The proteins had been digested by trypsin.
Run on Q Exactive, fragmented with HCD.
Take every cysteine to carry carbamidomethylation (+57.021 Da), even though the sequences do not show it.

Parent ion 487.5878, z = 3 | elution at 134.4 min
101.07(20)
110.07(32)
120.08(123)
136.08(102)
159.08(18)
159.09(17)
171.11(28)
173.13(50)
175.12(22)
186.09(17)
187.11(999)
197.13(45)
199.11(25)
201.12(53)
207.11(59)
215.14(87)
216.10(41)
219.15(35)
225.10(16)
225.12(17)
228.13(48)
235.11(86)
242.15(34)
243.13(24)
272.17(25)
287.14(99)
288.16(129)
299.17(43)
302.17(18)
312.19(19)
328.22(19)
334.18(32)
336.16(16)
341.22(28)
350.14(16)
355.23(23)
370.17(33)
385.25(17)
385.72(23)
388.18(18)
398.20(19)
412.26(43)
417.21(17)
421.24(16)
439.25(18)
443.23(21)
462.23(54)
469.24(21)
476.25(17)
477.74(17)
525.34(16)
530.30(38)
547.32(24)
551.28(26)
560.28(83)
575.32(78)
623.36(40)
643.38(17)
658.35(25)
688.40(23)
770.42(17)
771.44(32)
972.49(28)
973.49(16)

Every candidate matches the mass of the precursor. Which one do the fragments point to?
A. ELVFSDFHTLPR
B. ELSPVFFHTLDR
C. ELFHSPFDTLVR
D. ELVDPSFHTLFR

ELVFSDFHTLPR, labeled A. Looking at matched b and y ions, we get 11 for A, 2 for B, 3 for C and 3 for D.

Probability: 0.99
Ions assigned: 175.12 (y1), 272.17 (y2), 385.25 (y3), 623.36 (y5), 312.19 (y5++), 770.42 (y6), 385.72 (y6++), 443.23 (y7++), 972.49 (y8), 560.28 (y9++), 243.13 (b2), 477.74 (y8-H2O++), 551.28 (y9-H2O++), 225.12 (b2-H2O), 215.14 (a2), 110.07 (Imm-H), 120.08 (Imm-F)